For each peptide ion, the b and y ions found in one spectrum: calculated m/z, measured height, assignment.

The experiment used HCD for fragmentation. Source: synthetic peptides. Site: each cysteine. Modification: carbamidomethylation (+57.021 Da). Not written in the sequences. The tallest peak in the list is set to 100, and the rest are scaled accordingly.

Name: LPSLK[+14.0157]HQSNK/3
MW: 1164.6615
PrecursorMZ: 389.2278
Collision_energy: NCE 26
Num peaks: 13
147.113 3 y1
211.144 2 b2
261.156 2 y2
348.188 3 y3
378.212 2 y6^2+
434.754 6 y7^2+
476.246 2 y4
478.270 52 y8^2+
526.796 100 y9^2+
613.305 2 y5
755.416 1 y6
868.500 1 y7
955.532 1 y8

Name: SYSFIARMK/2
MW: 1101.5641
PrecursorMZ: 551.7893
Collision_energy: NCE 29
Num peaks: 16
147.113 20 y1
251.103 34 b2
278.153 2 y2
309.691 2 y5^2+
338.135 16 b3
383.226 7 y6^2+
426.742 32 y7^2+
434.254 5 y3
485.203 3 b4
505.292 33 y4
508.273 15 y8^2+
618.376 40 y5
765.444 32 y6
825.425 3 b7
852.476 100 y7
956.466 5 b8

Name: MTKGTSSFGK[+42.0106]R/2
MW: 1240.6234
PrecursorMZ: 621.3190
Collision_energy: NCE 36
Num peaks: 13
175.119 9 y1
233.095 5 b2
402.246 5 y3
418.212 3 b4
505.275 27 y9^2+
549.314 7 y4
555.799 5 y10^2+
636.346 12 y5
723.378 26 y6
824.426 22 y7
881.448 100 y8
1009.543 21 y9
1110.590 7 y10

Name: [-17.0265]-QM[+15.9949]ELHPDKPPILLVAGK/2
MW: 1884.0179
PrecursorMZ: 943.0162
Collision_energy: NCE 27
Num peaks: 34
147.113 5 y1
204.134 15 y2
259.075 3 b2
275.171 33 y3
374.240 26 y4
388.117 16 b3
487.324 14 y5
501.201 5 b4
600.408 9 y6
624.390 5 y12^2+
638.260 100 b5
643.316 4 b11^2+
692.919 32 y13^2+
699.858 13 b12^2+
749.461 7 y14^2+
756.400 28 b13^2+
805.934 32 b14^2+
810.545 3 y8
813.983 2 y15^2+
841.453 28 b15^2+
850.340 15 b7
869.963 9 b16^2+
907.598 37 y9
978.435 15 b8
1035.693 16 y10
1075.488 1 b9
1150.719 4 y11
1247.772 95 y12
1285.625 4 b11
1384.831 4 y13
1398.709 4 b12
1511.793 5 b13
1610.861 7 b14
1681.898 2 b15